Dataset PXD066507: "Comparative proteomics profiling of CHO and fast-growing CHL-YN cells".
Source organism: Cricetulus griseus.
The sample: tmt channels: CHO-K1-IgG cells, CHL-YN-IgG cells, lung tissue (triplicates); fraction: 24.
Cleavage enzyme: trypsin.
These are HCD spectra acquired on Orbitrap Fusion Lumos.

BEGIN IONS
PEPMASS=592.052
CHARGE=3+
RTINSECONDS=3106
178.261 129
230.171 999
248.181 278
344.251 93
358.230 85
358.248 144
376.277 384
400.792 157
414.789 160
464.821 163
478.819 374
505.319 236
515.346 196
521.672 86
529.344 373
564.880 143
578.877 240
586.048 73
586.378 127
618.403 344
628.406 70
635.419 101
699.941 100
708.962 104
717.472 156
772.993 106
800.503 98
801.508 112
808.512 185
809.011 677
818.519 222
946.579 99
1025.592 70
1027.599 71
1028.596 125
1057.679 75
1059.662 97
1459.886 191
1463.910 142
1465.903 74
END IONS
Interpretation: [TMT6plex]-QK[TMT6plex]LQTVLEK[TMT6plex]
P(correct): 0.99
Calculated mass: 1773.1333 Da
Share of listed intensity explained: 60%
Backbone bonds with an ion: 8 of 8
Protein: Alpha-parvin isoform X1 (Parva, A0A8C2QGY3)
Residues: 155-163
Residues whose order the peaks leave open: none
Fragment annotation: 230.171: whole tag, 358.230: b1, 358.248: b2++, 376.277: y1, 414.789: b3++, 478.819: b4++, 505.319: y2, 529.344: b5++, 578.877: b6++, 586.048: parent-H2O+++, 586.378: parent-NH3+++, 618.403: y3, 635.419: b7++, 699.941: b8++, 708.962: y8++, 717.472: y4, 800.503: y5-H2O, 818.519: y5, 946.579: y6, 1057.679: b5, 1059.662: y7